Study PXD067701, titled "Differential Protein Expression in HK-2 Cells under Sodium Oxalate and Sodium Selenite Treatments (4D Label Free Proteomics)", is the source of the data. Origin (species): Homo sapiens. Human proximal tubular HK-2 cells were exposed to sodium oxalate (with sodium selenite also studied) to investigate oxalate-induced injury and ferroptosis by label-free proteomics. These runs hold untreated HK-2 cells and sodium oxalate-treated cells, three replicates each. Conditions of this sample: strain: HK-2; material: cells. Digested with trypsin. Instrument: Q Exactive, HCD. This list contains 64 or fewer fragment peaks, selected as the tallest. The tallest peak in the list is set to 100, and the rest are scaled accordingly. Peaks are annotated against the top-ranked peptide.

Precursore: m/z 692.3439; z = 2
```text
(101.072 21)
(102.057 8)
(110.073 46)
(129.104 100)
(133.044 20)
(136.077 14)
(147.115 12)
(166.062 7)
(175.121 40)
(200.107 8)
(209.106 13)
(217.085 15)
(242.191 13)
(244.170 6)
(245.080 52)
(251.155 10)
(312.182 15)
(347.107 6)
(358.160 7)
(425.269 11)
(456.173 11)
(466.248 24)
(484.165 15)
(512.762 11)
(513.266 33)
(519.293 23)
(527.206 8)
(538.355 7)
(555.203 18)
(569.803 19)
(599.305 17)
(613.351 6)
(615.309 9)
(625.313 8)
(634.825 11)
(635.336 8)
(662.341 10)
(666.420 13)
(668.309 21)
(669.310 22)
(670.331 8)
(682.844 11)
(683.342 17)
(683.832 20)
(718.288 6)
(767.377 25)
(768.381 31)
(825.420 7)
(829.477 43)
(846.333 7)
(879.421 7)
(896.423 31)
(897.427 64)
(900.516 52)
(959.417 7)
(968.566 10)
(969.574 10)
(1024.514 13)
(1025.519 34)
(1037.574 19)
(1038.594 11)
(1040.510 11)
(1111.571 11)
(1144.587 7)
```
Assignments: imm Q = 101.072, imm H = 110.073, imm C(cam) = 133.044, imm Y = 136.077, y1 = 175.121, y2 = 312.182, b3 = 347.107, y3 = 425.269, a4 = 456.173, b4 = 484.165, y8++ = 519.293, a5 = 527.206, y4 = 538.355, b5 = 555.203, y9++ = 599.305, y10++ = 634.825, y5 = 666.420, prec-H2O++ = 683.342, prec-NH3++ = 683.832, y6 = 829.477, b7 = 846.333, y7 = 900.516, b8 = 959.417, y8 = 1037.574
Top hit: DAC[+57.0215]HAYQIIHR, confident, 99%
Chemical formula: C59H90N20O17S; Calculated monoisotopic mass: 1382.6514 Da; Error: +15.8 ppm; Share of listed intensity explained: 39%; From protein: Legumain (LGMN, Q99538); Position in protein: 48-58; Organism: Homo sapiens; Neutral mass: 1382.673 Da; Termini: one end was not made by the enzyme; Residues whose order the peaks leave open: none